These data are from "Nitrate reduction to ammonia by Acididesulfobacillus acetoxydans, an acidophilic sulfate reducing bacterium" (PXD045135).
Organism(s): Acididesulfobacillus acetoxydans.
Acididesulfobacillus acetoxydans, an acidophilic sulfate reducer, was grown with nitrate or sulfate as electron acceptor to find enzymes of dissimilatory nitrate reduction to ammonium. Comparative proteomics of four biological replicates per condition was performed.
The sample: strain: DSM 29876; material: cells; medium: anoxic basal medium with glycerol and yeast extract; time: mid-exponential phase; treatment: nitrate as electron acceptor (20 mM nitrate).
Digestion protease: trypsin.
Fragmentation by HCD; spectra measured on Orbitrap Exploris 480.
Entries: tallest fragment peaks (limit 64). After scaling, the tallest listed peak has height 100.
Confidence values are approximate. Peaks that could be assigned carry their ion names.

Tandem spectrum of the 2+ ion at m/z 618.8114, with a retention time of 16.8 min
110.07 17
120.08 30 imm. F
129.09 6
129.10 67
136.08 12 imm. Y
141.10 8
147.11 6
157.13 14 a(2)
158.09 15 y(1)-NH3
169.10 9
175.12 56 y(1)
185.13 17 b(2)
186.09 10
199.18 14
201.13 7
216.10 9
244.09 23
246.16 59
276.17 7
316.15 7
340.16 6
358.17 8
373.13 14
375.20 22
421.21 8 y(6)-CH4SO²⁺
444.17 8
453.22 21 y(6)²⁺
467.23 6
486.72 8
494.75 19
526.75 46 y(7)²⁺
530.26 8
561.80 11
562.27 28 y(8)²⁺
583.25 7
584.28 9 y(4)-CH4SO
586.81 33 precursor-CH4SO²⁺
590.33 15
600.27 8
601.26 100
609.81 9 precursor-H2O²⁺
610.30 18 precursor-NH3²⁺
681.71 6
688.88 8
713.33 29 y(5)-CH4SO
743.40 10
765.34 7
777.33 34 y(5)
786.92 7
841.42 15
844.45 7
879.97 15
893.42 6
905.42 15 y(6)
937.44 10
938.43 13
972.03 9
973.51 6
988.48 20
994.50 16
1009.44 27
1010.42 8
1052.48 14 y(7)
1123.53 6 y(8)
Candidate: LAFKEM[+15.9949]YYR [confident, 98%]
Modifications: oxidation on M6
Calculated monoisotopic mass: 1235.6009 Da
Mass error: +6.0 ppm
Species: Acididesulfobacillus acetoxydans
Order not fixed by the main ion series: E5-Y8